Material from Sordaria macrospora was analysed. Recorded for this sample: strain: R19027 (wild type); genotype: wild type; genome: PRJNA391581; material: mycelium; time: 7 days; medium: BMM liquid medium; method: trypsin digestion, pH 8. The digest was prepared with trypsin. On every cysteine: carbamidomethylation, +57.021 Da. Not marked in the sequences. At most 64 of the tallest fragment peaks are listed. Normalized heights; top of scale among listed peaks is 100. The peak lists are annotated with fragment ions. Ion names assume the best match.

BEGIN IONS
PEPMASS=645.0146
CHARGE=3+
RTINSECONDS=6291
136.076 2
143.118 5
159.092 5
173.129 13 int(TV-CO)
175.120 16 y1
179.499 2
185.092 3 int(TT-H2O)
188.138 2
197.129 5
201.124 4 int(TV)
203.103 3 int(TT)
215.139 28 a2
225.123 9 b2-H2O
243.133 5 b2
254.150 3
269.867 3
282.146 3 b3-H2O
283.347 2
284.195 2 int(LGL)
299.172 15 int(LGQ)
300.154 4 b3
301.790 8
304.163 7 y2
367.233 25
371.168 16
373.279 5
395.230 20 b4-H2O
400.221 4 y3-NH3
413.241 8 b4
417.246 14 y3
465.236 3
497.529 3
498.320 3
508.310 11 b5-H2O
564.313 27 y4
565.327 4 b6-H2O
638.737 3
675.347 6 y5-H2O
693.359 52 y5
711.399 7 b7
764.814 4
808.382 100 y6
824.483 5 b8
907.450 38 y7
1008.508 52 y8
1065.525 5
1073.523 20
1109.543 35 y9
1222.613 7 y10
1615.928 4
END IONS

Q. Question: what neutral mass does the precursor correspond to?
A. The expression (m/z − 1.00728) × 3 evaluates to 1932.022 Da.

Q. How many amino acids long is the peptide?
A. 17 residues long.

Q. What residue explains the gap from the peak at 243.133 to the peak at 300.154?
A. Gap: 57.021 | Match: glycine (G) | Residue mass: 57.021

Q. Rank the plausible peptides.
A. ELGLLGQLTTVDEFLER
Certainty: secure

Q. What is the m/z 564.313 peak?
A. Peak at m/z 564.313, assigned y4: the last 4 residues (FLER), charge 1+.